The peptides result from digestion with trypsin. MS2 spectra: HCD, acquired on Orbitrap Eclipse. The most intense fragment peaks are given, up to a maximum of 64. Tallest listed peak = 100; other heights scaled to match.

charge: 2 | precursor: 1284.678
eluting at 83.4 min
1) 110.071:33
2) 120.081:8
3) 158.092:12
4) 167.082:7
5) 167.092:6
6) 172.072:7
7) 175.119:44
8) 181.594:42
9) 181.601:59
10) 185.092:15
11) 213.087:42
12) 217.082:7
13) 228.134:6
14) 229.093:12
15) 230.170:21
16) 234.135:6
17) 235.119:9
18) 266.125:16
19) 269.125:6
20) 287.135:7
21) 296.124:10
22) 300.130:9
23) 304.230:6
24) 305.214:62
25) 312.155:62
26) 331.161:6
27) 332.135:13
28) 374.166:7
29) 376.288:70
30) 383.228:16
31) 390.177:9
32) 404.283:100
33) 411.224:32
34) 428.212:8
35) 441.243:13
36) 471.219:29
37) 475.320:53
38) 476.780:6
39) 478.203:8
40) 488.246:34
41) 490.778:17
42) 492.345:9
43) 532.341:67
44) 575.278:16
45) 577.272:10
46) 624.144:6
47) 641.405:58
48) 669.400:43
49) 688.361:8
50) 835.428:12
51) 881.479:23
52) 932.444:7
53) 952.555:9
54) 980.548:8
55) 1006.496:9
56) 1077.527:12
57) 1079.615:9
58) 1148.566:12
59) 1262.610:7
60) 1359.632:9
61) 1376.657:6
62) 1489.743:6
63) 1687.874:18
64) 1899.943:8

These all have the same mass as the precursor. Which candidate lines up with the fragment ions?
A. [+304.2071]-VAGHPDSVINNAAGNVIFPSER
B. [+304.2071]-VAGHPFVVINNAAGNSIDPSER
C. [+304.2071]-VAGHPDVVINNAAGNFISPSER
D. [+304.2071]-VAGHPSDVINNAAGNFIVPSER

Option C: [+304.2071]-VAGHPDVVINNAAGNFISPSER. The b and y ion matches total 9 for A, 7 for B, 20 for C and 7 for D.

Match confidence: near certain, 99%
Peak identities: 404.283 -> b1 | 376.288 -> a1 | 532.341 -> b3 | 305.214 -> cleaved tag | 312.155 -> int PDV | 641.405 -> a4 | 475.320 -> b2 | 175.119 -> y1 | 669.400 -> b4 | 213.087 -> int PD | 488.246 -> y4 | 110.071 -> immonium H | 411.224 -> int PDVV | 471.219 -> y4-NH3 | 881.479 -> b6 | 1687.874 -> y16 | 266.125 -> int AGH | 575.278 -> y5 | 185.092 -> int SP | 441.243 -> int VINN | 1148.566 -> y11 | 229.093 -> int NN | 1077.527 -> y10 | 158.092 -> y1-NH3 | 835.428 -> y7 | 1359.632 -> y13-NH3 | 1006.496 -> y9 | 952.555 -> a7 | 235.119 -> int HP | 390.177 -> int AGNF | 1079.615 -> b8 | 300.130 -> int NNA | 120.081 -> immonium F | 980.548 -> b7 | 1899.943 -> y18 | 688.361 -> y6 | 1262.610 -> y12 | 217.082 -> int SE | 167.082 -> int SP-H2O | 287.135 -> y2-NH3 | 932.444 -> y8-NH3 | 374.166 -> y3-NH3 | 172.072 -> int GN | 1376.657 -> y13 | 228.134 -> int IN | 1489.743 -> y14